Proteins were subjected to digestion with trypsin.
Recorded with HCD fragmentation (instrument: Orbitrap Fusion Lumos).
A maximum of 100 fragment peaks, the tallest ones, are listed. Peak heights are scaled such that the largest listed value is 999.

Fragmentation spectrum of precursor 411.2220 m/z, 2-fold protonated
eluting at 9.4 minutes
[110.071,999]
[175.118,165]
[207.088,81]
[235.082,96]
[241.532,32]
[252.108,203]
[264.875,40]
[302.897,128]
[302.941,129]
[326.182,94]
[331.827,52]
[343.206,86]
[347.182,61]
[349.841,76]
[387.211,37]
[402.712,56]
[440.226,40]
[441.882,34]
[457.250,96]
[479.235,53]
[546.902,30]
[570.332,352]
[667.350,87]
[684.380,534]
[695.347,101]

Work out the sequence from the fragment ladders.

Given a precursor m/z of 411.2220 and a charge of 2+, the neutral mass equals 820.429 Da.

Starting from water plus a proton (19.018), the y series reads from the C-terminus:
y1 175.118: +156.100 = R
y3 343.206: +168.088 = maybe A + P; order not shown
y4 457.250: +114.044 = N
y5 570.332: +113.082 = L/I
y6 684.380: +114.048 = N
Spacing between the final y ion and MH+: 137.06 = H

With a proton (1.007) as the starting point, the b ladder from the N-terminus reads:
b2 252.108: +251.101 = maybe H + N; order not shown
b4 479.235: +227.127 = maybe A + R, or L/I + N, or Q + V; order not shown
What remains between the final b ion and the whole peptide (MH+, less water)? 324.19 = unidentified residues

What the steps support is HNLN[168.088]R; they leave the rest open. Read L as L or I.

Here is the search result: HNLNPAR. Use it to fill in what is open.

PA weighs 168.090, for the gap of 168.088.
Its calculated mass is 820.430 Da, and the precursor gives 820.429.

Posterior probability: 0.99
Labelled peaks:
175.118,y1+
343.206,y3+
457.250,y4+
570.332,y5+
684.380,y6+
252.108,b2+
479.235,b4+
326.182,y3-NH3+
440.226,y4-NH3+
667.350,y6-NH3+
235.082,b2-NH3+
347.182,b3-H2O+
402.712,precursor-NH3++
110.071,immonium H